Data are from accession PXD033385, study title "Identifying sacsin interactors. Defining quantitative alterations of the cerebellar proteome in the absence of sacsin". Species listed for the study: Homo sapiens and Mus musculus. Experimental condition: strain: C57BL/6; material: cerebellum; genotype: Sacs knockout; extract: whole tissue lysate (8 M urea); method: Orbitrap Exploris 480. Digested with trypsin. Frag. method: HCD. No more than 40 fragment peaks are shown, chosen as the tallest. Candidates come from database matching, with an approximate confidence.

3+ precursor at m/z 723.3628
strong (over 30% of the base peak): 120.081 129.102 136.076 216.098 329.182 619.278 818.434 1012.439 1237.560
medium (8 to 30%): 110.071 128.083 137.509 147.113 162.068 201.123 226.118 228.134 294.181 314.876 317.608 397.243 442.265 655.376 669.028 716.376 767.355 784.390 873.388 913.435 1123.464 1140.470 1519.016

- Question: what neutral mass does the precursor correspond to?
  2167.067 Da, found by subtracting 1.00728 from the m/z and multiplying the difference by 3.

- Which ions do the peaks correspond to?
  1237.560: y10, 129.102: y1-H2O, 136.076: immonium Y, 1012.439: y8, 619.278: y10++, 216.098: b2, 120.081: immonium F, 329.182: b3, 818.434: b7, 767.355: y6, 147.113: y1, 655.376: b6, 294.181: y2, 226.118: int PQ, 228.134: int NL, 1123.464: y9-NH3, 442.265: b4

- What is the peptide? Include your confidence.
  TNLIVNYLPQNMTQDEFK 0.99